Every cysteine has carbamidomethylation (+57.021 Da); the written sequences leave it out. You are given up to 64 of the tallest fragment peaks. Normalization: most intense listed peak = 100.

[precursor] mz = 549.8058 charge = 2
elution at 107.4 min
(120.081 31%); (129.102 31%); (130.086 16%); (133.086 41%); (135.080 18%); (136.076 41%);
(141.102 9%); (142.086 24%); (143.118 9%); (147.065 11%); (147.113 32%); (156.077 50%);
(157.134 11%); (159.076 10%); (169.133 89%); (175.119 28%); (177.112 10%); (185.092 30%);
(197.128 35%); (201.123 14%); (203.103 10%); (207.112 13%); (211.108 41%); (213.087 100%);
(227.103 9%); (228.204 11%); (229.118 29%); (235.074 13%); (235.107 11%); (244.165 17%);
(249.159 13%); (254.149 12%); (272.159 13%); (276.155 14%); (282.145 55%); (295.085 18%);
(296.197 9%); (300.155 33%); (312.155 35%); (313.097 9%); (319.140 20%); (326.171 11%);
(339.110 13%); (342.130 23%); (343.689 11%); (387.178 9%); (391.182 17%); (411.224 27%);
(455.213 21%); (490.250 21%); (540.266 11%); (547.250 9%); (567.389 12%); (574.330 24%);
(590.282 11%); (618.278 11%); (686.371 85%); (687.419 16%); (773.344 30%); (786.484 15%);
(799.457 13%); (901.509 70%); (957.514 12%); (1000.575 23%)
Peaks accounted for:
147.113 → y1 +K
276.155 → y2 +E
391.182 → y3 +D
490.250 → y4 +V
686.371 → y6 +PV
343.689 → y6^2
799.457 → y7 +L
142.086 → b1 +(+42.01)-V
229.118 → b2 +S
300.155 → b3 +A
129.102 → y1-H2O
130.086 → y1-NH3
211.108 → b2-H2O
282.145 → b3-H2O
201.123 → a2
272.159 → a3
296.197 → PVV internal
411.224 → PVVD internal
540.266 → PVVDE internal
Candidate sequences:
#1 (+42.01)-VSALPVVDEK (confidence 90%)
Elemental formula: C49H83N11O17 | Theoretical neutral mass: 1097.5968 Da | Precursor error: +0.2 ppm | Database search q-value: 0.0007 | Protein match: 5'-AMP-activated protein kinase subunit gamma-1 (PRKAG1, P54619) | Residues: 225-234

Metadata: Sample source (organism): Homo sapiens. The sample: strain: MOLM-14; material: cells; genotype: NRAS G12C; extract: multiplexed kinase inhibitor bead enrichment. Digested with trypsin. These are HCD spectra acquired on Q Exactive HF.